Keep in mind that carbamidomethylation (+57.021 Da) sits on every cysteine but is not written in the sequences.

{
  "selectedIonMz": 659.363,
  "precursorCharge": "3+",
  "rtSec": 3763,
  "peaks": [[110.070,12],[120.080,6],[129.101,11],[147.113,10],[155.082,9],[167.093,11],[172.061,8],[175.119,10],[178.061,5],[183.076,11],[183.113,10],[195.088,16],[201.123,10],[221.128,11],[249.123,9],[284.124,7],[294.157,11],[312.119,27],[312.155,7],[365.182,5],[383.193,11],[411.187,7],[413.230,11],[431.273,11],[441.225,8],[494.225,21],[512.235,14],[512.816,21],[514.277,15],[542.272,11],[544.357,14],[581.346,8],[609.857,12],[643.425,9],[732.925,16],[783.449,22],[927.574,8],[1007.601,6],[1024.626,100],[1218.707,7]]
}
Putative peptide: (pyro)-QAEVTFVGHPGNLVIKQR
Reliability: 99%
Alternative assignments: none in contention
Calculated monoisotopic mass: 1975.0639 Da
Cleavages seen: 12 of 17
Source protein: Nidogen-1 (NID1, P14543)
Protein's organism: Homo sapiens
Peaks accounted for: 175.119 [y(1)], 431.273 [y(3)], 544.357 [y(4)], 643.425 [y(5)], 927.574 [y(8)], 1024.626 [y(9)], 512.816 [y(9)++], 581.346 [y(10)++], 1218.707 [y(11)], 609.857 [y(11)++], 732.925 [y(13)++], 783.449 [y(14)++], 183.076 [b(2)], 312.119 [b(3)], 411.187 [b(4)], 512.235 [b(5)], 1007.601 [y(9)-NH3], 494.225 [b(5)-H2O], 155.082 [a(2)], 284.124 [a(3)], 383.193 [a(4)], 167.093 [internal GH-CO], 183.113 [internal VT-H2O], 195.088 [internal GH], 201.123 [internal VT], 221.128 [internal TF-CO], 249.123 [internal TF], 294.157 [internal VGH], 441.225 [internal FVGH], 110.070 [H immonium], 120.080 [F immonium]

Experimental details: The sample derives from Homo sapiens. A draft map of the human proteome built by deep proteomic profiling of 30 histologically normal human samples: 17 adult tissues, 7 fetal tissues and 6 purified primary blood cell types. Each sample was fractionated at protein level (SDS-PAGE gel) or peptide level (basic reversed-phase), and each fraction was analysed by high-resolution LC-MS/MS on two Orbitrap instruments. The sample: clinical group: histologically normal; time: adult; material: gallbladder; extract: basic reversed-phase peptide fractionation; method: basic reversed-phase fractionation, LTQ Orbitrap Elite; fraction: 19. The digestion used trypsin. Fragmented using HCD.